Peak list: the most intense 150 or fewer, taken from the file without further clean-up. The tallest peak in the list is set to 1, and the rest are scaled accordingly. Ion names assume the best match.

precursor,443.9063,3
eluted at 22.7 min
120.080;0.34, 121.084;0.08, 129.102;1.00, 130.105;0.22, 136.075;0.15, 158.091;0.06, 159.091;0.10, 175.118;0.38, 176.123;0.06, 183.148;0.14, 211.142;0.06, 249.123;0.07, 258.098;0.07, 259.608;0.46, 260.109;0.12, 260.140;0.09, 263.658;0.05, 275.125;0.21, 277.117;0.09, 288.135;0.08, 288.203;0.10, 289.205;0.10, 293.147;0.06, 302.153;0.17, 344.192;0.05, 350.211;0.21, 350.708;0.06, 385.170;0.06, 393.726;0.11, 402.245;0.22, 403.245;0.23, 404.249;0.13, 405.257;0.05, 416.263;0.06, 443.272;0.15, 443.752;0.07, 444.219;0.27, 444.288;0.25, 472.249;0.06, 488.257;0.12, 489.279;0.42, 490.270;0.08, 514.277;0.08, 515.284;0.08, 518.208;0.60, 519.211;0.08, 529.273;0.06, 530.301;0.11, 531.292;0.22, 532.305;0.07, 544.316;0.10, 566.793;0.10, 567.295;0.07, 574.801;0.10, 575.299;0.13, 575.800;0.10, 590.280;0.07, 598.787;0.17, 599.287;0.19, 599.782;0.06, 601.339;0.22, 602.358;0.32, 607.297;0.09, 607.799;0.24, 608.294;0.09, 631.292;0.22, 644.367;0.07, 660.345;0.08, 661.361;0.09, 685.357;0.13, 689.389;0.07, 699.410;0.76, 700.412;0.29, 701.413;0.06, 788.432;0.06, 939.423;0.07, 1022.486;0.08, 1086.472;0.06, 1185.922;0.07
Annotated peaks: 175.118 y1; 288.203 y2; 402.245 y3; 489.279 y4; 602.358 y5; 699.410 y6; 350.211 y6(2+); 275.125 b2; 518.208 b4; 259.608 b4(2+); 631.292 b5; 158.091 y1-NH3; 472.249 y4-NH3; 385.170 b3-H2O; 183.148 IP-CO internal; 211.142 IP internal; 176.123 y1 13C; 260.109 b4(2+) 13C; 519.211 b4 13C; 700.412 y6 13C; 701.413 y6 13C2
Best candidate: HHQDIPLSNIR [very strong]
PTMs: none | Molecular formula: C57H92N20O17 | Mass error: +1.6 ppm | Share of listed intensity explained: 40% | Residues the ladder does not order: Q3-D4

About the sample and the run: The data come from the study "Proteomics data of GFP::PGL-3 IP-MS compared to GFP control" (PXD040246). The sample was taken from Caenorhabditis elegans. Enzyme: trypsin. Instrument and fragmentation method: Orbitrap Exploris 480, HCD.